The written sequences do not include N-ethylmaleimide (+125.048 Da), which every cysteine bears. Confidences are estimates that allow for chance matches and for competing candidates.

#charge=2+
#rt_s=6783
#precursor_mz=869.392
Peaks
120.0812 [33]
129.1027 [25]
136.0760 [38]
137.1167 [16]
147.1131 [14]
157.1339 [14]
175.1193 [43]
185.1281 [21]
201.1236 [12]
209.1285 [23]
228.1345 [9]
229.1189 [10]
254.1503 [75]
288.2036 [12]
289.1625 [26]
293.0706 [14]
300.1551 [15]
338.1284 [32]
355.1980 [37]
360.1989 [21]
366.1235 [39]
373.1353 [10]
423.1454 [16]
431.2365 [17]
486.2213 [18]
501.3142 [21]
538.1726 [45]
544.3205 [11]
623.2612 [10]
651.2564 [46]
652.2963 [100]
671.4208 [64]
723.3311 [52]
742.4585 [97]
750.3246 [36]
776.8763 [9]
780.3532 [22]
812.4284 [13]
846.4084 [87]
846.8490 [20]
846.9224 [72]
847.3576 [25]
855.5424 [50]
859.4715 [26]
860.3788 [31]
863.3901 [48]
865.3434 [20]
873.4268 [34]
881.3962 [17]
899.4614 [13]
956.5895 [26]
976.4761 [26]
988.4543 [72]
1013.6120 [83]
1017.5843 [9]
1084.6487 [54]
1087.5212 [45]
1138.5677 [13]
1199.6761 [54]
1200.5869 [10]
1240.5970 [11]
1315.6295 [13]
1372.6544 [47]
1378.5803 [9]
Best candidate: CHGDLVDCTLAAGGR, firm
PTMs: only the fixed ones; Chemical formula: C71H112N22O25S2; Explained intensity: 30%; Organism: Drosophila melanogaster; Measured neutral mass: 1736.769 Da; Order not shown by the fragments: C1-H2, C8-T9
Fragment matches:
- 988.4543: y9
- 1372.6544: y13
- 651.2564: b5
- 1087.5212: y10
- 538.1726: b4
- 175.1193: y1
- 366.1235: b2
- 750.3246: b6
- 873.4268: y8
- 338.1284: a2
- 860.3788: prec-H2O^2
- 289.1625: y3
- 360.1989: y4
- 486.2213: y9-NH3^2
- 431.2365: y5
- 423.1454: b3
- 1315.6295: y12
- 544.3205: y6
- 623.2612: a5
- 1378.5803: b11

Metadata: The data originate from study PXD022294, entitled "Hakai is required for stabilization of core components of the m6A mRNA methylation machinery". Sample: Drosophila melanogaster. The protein sample was treated with trypsin for digestion. Fragmentation: HCD; instrument: Q Exactive Plus.